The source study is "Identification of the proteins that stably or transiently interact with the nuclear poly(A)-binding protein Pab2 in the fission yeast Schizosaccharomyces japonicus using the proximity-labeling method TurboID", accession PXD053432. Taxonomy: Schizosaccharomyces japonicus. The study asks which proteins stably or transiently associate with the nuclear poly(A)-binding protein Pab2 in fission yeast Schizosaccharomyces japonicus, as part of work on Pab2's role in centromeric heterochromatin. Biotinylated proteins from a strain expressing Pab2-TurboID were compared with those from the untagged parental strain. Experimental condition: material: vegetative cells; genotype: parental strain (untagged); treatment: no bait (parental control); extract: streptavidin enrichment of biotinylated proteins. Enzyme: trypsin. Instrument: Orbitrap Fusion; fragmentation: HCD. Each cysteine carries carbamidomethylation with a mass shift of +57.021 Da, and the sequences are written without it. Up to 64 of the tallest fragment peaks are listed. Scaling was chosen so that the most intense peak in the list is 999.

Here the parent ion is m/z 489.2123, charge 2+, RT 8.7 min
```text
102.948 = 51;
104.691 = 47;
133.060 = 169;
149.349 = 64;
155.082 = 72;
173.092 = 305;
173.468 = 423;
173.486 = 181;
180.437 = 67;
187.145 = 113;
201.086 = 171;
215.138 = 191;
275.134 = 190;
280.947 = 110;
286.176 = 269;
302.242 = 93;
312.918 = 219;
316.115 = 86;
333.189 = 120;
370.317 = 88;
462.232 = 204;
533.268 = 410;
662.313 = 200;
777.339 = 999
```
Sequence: AEDEAEASR, 99%
Calculated mass: 976.4098 Da; Intensity explained: 52%; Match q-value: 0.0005; Residues whose order the peaks leave open: A1-E2, A7-R9
Fragment annotation: 173.09 = a2 | 201.09 = b2 | 316.12 = b3 | 333.19 = y3 | 462.23 = y4 | 533.27 = y5 | 662.31 = y6 | 777.34 = y7